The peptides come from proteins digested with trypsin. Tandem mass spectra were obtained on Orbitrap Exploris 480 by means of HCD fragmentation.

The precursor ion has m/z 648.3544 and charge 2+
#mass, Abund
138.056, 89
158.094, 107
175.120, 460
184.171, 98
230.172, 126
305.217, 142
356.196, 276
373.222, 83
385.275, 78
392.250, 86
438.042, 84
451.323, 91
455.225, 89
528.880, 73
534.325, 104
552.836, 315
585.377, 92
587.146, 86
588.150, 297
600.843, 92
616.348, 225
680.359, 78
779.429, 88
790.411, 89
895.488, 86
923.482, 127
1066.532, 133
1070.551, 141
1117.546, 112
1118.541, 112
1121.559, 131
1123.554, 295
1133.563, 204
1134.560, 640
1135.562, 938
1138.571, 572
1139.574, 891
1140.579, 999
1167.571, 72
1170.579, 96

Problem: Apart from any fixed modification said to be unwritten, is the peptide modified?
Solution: Yes, the peptide bears a TMTpro tag on the N-terminus.

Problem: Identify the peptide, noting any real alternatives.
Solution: [+304.2071]-SNSSVGSPTR
Chance of being right: 99%

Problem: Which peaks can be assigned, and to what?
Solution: y1+ = 175.120, y3+ = 373.222, y6+ = 616.348, y8+ = 790.411, b1+ = 392.250, b4+ = 680.359, b5+ = 779.429, b7+ = 923.482, y1-NH3+ = 158.094, y3-NH3+ = 356.196, a7+ = 895.488, tag ion = 305.217

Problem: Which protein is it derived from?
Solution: Protein TANC2 (Tanc2, A2A690), residues 1474 to 1483.

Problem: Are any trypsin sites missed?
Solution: No, none.

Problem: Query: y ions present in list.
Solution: y1, y3, y6 and y8.

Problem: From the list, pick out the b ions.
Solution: b1, b4, b5 and b7.